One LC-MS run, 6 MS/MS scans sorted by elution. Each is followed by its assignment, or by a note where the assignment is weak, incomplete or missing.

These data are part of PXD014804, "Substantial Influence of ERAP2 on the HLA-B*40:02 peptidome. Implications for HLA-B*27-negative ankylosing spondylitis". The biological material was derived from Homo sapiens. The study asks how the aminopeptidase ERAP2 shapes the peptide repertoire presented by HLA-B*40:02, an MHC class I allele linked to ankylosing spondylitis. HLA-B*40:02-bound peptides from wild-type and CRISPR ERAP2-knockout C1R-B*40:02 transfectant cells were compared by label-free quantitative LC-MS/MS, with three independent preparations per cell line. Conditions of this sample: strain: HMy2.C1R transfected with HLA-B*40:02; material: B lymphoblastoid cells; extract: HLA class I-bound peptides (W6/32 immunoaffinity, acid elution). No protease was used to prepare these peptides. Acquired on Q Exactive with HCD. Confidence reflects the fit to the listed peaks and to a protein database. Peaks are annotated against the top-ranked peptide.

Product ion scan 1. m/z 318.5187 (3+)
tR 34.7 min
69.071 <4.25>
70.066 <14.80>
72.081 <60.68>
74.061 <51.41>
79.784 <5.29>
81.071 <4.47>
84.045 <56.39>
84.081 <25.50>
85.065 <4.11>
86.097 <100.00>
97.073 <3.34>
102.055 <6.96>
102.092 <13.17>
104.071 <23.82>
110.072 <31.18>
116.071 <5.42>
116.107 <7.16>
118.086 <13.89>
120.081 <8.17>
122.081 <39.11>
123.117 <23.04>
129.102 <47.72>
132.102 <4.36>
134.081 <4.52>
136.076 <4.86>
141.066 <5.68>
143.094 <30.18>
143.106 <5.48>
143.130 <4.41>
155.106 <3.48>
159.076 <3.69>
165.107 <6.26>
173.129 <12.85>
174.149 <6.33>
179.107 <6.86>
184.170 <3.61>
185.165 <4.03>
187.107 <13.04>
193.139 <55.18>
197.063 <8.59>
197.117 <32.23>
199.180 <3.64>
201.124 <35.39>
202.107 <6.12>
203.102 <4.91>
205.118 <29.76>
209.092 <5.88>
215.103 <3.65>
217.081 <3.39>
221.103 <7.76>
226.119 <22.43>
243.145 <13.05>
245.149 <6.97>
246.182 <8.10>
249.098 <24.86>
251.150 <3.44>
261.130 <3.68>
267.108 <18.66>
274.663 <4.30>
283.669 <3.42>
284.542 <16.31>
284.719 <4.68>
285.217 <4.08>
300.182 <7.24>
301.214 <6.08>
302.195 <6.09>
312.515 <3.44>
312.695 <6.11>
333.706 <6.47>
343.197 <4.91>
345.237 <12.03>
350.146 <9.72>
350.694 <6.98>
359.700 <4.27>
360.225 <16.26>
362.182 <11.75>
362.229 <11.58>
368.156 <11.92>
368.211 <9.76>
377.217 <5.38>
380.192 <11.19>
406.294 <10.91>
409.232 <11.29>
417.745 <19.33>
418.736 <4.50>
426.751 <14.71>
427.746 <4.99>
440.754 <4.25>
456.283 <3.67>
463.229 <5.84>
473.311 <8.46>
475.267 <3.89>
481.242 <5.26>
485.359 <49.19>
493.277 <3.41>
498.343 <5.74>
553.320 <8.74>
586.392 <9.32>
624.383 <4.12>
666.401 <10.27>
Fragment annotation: {"y1+ +V": 118.086, "y2+ +K": 246.182, "y3+ +N": 360.225, "y4+ +I": 473.311, "y5+ +L": 586.392, "y6++ +H": 362.229, "y7++ +E": 426.751, "b3+ +TEH": 368.156, "b4+ +L": 481.242, "b7++ +INK": 418.736, "y3-NH3+": 343.197, "y4-NH3+": 456.283, "y7-H2O++": 417.745, "b3-H2O+": 350.146, "b4-H2O+": 463.229, "a1+": 74.061, "a2+": 203.102, "parent-H2O+++": 312.515, "internal EHL-H2O": 362.182, "internal EHL": 380.192, "internal EHLI": 493.277, "Imm-V": 72.081, "Imm-E-H2O": 84.045, "Imm-K-NH3": 84.081, "Imm-L/I": 86.097, "Imm-E": 102.055, "Imm-H": 110.072}
First choice: TEHLINKV (0.99)

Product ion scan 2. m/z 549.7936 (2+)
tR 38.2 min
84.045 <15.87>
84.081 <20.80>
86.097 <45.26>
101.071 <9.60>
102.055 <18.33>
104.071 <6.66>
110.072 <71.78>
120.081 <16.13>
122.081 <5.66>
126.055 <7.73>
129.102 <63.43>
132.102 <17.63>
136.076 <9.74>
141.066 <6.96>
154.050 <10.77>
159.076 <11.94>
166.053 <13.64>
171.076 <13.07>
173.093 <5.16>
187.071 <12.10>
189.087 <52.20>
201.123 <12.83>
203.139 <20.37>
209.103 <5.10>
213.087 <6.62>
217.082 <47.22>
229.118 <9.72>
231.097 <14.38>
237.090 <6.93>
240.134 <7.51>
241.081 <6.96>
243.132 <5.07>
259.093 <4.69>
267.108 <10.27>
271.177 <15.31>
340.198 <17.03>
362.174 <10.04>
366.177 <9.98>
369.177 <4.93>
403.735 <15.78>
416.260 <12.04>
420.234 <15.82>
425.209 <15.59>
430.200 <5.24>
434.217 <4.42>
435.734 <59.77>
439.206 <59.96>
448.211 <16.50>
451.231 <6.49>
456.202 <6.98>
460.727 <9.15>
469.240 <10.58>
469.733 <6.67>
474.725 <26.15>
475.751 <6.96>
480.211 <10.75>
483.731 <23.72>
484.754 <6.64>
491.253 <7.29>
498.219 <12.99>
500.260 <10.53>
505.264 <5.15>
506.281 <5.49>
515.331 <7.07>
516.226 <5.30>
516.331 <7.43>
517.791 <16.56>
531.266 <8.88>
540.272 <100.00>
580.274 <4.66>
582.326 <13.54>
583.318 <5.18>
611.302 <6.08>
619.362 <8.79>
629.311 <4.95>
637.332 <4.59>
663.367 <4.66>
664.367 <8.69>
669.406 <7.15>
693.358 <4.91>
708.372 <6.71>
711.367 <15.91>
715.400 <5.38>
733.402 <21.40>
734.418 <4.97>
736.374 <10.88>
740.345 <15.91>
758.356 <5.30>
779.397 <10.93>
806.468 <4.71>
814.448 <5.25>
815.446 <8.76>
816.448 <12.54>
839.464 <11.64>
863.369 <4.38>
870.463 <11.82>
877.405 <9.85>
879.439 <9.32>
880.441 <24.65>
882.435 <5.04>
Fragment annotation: {"y2+ +M[Oxidation]A": 237.090, "y4+ +RI": 506.281, "y5+ +I": 619.362, "y6+ +N": 733.402, "y7+ +H": 870.463, "y7++": 435.734, "y8++ +E": 500.260, "b2+ +VE": 229.118, "b3+ +H": 366.177, "b4+ +N": 480.211, "b8++": 505.264, "y2-CH4SO+": 173.093, "y6-CH4SO+": 669.406, "y7-CH4SO+": 806.468, "y7-CH4SO++": 403.735, "y8-H2O++": 491.253, "a2+": 201.123, "parent-CH4SO++": 517.791, "Imm-E-H2O": 84.045, "Imm-L/I": 86.097, "Imm-E": 102.055, "Imm-H": 110.072}
First choice: VEHNIRIM[Oxidation]A (0.45) / VEHNMISRL (0.45)
The fragments do not clearly separate these candidates.

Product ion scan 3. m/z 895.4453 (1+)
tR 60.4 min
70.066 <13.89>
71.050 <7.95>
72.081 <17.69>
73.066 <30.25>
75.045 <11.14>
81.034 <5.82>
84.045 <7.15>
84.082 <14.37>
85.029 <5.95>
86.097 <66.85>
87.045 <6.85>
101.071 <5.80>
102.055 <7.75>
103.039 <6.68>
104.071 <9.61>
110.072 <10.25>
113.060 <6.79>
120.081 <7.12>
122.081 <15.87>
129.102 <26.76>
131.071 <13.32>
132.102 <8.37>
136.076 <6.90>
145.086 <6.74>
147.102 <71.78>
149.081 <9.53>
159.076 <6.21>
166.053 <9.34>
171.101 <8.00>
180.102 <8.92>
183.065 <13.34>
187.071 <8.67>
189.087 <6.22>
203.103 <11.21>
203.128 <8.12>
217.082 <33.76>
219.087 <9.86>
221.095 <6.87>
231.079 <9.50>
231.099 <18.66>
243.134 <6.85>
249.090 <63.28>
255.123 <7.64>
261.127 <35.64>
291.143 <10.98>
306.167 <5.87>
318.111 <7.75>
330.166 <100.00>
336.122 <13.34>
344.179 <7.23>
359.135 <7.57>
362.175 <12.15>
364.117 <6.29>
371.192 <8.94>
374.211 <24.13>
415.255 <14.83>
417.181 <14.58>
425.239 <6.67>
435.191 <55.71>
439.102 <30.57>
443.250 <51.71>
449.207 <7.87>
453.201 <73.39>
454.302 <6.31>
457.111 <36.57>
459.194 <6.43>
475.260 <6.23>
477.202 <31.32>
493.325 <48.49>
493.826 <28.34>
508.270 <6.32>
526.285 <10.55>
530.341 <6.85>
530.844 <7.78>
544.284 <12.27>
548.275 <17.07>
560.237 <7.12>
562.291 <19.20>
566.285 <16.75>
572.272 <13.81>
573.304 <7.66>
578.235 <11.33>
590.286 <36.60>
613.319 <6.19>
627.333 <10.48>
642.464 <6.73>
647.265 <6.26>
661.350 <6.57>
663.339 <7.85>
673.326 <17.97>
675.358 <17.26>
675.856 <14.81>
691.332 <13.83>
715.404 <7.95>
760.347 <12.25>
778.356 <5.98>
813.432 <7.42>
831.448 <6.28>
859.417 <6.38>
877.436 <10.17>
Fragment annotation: {"y3+ +TSV": 306.167, "y4+ +M[Oxidation]": 453.201, "y5+ +I": 566.285, "b2+ +SE": 217.082, "b3+ +L": 330.166, "b4+ +I": 443.250, "b5+ +M[Oxidation]": 590.286, "b6+ +T": 691.332, "y4-H2O+": 435.191, "y5-H2O+": 548.275, "b4-H2O+": 425.239, "b5-CH4SO+": 526.285, "b5-H2O+": 572.272, "b6-CH4SO+": 627.333, "b6-H2O+": 673.326, "a2+": 189.087, "a4+": 415.255, "a5+": 562.291, "a6+": 663.339, "parent-CH4SO+": 831.448, "parent-H2O+": 877.436, "internal M[Oxidation]TS-H2O": 318.111, "internal M[Oxidation]TS": 336.122, "internal IM[Oxidation]T": 362.175, "internal LIM[Oxidation]": 374.211, "internal IM[Oxidation]TS": 449.207, "internal LIM[Oxidation]T": 475.260, "Imm-V": 72.081, "Imm-E-H2O": 84.045, "Imm-L/I": 86.097, "Imm-E": 102.055}
First choice: SELIM[Oxidation]TSV (0.99)

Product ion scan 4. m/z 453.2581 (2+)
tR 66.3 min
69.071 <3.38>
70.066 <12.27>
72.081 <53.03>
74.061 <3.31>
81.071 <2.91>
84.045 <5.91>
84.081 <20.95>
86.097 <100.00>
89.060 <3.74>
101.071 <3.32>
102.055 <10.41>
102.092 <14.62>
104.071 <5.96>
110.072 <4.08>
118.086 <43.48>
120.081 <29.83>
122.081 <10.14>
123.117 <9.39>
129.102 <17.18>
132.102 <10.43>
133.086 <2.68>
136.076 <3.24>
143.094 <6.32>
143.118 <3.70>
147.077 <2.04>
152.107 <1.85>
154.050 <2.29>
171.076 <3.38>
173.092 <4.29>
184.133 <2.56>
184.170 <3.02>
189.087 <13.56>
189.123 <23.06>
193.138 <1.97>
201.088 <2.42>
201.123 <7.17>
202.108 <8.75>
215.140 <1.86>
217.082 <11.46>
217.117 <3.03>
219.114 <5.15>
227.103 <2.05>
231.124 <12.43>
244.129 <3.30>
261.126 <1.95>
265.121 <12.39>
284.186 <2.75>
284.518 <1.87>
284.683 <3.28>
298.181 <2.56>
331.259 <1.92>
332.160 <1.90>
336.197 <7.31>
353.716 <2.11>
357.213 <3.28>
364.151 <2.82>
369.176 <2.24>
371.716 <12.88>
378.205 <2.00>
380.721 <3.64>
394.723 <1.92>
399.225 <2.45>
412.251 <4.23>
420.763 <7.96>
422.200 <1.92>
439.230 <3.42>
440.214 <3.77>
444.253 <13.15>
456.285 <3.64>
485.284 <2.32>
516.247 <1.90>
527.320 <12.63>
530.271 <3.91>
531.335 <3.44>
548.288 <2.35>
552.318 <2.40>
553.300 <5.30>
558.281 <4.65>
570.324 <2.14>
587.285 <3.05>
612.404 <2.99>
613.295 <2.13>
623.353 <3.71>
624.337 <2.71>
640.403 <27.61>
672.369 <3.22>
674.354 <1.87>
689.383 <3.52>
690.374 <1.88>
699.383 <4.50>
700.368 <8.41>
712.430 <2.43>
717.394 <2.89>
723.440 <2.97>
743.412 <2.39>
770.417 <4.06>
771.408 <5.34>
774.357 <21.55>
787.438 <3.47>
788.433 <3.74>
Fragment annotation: {"y1+ +V": 118.086, "y2+ +A": 189.123, "y3+ +F": 336.197, "b5+": 570.324, "b6+ +F": 717.394, "b7+ +A": 788.433, "b7++": 394.723, "y7-NH3++": 380.721, "b3-NH3+": 369.176, "b4-H2O+": 439.230, "b4-NH3+": 440.214, "b5-H2O+": 552.318, "b5-NH3+": 553.300, "b6-H2O+": 699.383, "b6-NH3+": 700.368, "b7-H2O+": 770.417, "b7-NH3+": 771.408, "a1+": 101.071, "parent-H2O++": 444.253, "internal FA": 219.114, "Imm-V": 72.081, "Imm-E-H2O": 84.045, "Imm-K-NH3": 84.081, "Imm-L/I": 86.097, "Imm-E": 102.055, "Imm-F": 120.081}
First choice: QEKALFAV (0.80)

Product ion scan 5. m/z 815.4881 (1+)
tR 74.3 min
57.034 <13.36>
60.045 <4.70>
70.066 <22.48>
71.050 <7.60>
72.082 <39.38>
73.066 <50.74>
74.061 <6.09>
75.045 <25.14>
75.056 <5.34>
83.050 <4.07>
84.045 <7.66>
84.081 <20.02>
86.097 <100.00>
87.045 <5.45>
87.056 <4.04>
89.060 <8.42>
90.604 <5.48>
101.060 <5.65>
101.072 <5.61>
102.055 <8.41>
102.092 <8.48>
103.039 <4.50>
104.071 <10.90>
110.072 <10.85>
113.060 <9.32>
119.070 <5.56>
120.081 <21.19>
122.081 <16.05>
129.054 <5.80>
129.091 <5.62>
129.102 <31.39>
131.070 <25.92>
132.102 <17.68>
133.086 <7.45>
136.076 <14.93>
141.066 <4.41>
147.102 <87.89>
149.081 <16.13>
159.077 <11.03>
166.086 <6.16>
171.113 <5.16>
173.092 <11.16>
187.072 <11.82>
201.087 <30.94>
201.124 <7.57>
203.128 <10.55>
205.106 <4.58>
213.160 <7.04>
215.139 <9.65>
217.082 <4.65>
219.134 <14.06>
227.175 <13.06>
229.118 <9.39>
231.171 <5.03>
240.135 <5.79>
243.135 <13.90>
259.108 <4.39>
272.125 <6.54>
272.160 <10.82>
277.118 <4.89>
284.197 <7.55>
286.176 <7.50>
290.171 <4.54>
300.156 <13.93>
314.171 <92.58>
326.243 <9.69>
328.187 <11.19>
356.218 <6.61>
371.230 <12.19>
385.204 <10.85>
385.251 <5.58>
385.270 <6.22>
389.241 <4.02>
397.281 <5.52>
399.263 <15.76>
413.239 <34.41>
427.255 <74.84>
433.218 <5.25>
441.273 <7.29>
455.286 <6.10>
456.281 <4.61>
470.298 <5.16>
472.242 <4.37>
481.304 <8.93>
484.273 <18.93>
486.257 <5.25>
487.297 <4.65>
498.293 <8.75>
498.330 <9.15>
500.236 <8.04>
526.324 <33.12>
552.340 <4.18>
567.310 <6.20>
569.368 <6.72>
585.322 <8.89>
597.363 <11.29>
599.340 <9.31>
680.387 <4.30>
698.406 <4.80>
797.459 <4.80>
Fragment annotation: {"y2+ +TV": 219.134, "y3+ +A": 290.171, "y4+ +V": 389.241, "b2+ +AE": 201.087, "b3+ +I": 314.171, "b4+ +L": 427.255, "b5+ +V": 526.324, "b6+ +A": 597.363, "b7+ +T": 698.406, "y2-H2O+": 201.124, "y3-H2O+": 272.160, "y4-H2O+": 371.230, "a2+": 173.092, "a3+": 286.176, "a4+": 399.263, "a5+": 498.330, "a6+": 569.368, "internal LVA": 284.197, "internal ILV": 326.243, "internal EIL": 356.218, "internal ILVA": 397.281, "internal EILV": 455.286, "Imm-V": 72.082, "Imm-T": 74.061, "Imm-E-H2O": 84.045, "Imm-L/I": 86.097, "Imm-E": 102.055}
First choice: AEILVATV (0.99)

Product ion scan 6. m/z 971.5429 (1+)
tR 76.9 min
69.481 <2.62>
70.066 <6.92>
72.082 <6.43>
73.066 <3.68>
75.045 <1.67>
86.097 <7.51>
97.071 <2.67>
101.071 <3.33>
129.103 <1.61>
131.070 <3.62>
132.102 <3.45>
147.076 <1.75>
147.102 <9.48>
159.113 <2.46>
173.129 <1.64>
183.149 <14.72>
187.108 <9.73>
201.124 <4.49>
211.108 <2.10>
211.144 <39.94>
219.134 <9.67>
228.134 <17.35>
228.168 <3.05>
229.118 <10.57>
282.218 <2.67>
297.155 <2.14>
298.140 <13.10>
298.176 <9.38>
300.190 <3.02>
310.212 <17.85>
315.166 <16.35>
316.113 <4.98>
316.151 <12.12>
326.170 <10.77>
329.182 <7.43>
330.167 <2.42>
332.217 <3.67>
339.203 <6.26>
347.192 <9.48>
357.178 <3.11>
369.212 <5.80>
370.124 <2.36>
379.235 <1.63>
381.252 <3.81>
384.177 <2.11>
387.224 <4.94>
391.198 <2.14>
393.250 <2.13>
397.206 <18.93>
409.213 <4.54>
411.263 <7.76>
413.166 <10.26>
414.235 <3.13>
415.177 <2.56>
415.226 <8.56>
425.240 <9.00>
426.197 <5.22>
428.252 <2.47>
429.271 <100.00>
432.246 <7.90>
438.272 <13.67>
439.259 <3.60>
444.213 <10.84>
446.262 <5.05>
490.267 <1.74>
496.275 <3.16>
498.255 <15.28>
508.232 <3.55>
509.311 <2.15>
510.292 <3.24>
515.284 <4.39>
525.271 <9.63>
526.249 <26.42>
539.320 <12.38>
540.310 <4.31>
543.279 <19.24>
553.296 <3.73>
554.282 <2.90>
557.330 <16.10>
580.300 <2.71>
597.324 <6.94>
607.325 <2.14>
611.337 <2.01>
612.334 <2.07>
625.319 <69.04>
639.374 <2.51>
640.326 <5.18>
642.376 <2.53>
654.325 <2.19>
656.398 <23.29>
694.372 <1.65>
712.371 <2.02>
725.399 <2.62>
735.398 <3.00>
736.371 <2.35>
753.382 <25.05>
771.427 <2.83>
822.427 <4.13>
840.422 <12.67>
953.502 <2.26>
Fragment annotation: {"y1+ +L": 132.102, "y2+ +S": 219.134, "y3+ +L": 332.217, "y4+ +P": 429.271, "y5+ +Q": 557.330, "y6+ +V": 656.398, "b2+ +VE": 229.118, "b3+ +S": 316.151, "b5+ +VQ": 543.279, "b6+ +P": 640.326, "y4-H2O+": 411.263, "y5-H2O+": 539.320, "y6-NH3+": 639.374, "b4-H2O+": 397.206, "b5-H2O+": 525.271, "b5-NH3+": 526.249, "b7-H2O+": 735.398, "a2+": 201.124, "a5+": 515.284, "a6+": 612.334, "internal SVQ-H2O": 297.155, "internal PLS": 298.176, "internal SVQ": 315.166, "internal QPL": 339.203, "internal VQPL": 438.272, "Imm-P": 70.066, "Imm-V": 72.082, "Imm-L/I": 86.097, "Imm-Q": 101.071}
First choice: VESVQPLSL (0.99)
Likely also present: AEDPLVQSL, 1+, precursor 971.50. Ions: b3+ 316.113, y3+ 347.192, b4+ 413.166, y4+ 446.262, b6+ 625.319, b7+ 753.382, y7+ 771.427